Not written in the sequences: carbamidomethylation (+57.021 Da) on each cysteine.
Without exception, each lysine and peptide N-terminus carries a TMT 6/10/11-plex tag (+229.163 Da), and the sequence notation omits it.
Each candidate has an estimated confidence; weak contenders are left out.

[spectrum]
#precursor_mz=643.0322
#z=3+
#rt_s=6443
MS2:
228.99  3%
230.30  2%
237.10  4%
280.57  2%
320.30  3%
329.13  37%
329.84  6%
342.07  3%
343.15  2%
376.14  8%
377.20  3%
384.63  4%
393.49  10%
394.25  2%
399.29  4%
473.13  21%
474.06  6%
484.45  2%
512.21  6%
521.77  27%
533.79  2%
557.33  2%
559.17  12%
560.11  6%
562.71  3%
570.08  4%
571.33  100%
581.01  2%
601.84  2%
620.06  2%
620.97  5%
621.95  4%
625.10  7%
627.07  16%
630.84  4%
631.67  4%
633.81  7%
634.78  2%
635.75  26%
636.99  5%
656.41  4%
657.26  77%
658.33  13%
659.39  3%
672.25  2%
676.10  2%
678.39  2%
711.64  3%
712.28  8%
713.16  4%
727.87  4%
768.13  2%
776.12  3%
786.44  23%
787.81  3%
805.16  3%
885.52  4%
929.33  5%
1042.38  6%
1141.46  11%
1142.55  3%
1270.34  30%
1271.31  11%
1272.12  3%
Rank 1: LSEPGTDLVEPSPK, confident, 99%
Formula: C80[13C]8H145N17[15N]2O28
Calculated monoisotopic mass: 1926.0716 Da
Matched intensity: 73%
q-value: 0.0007
Measured neutral mass: 1926.075 Da
Order not fixed by the main ion series: L1-E3, P4-T6, P11-S12
Fragment matches:
m/z 571.33: b9++
m/z 657.26: y4
m/z 329.13: y4++
m/z 1270.34: b10
m/z 521.77: b8++
m/z 635.75: b10++
m/z 786.44: y5
m/z 473.13: y2
m/z 658.33: y4 isotope
m/z 559.17: b3
m/z 1271.31: b10 isotope
m/z 1141.46: b9
m/z 393.49: y5++
m/z 376.14: y1
m/z 1042.38: b8
m/z 474.06: y2 isotope
m/z 929.33: b7
m/z 727.87: b12++
m/z 237.10: y2++
m/z 1142.55: b9 isotope
m/z 557.33: y8++

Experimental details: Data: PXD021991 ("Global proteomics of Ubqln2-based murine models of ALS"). Species in the dataset: Homo sapiens and Mus musculus. The sample: material: hippocampus; tmt channels: Ubqln2 knockout and wild type littermates mixed; method: TMT10-plex SPS-MS3, Orbitrap Fusion; fraction: 12. Digestion enzyme: trypsin. The spectra were recorded with CID fragmentation. Fragment tolerance: 0.5 m/z.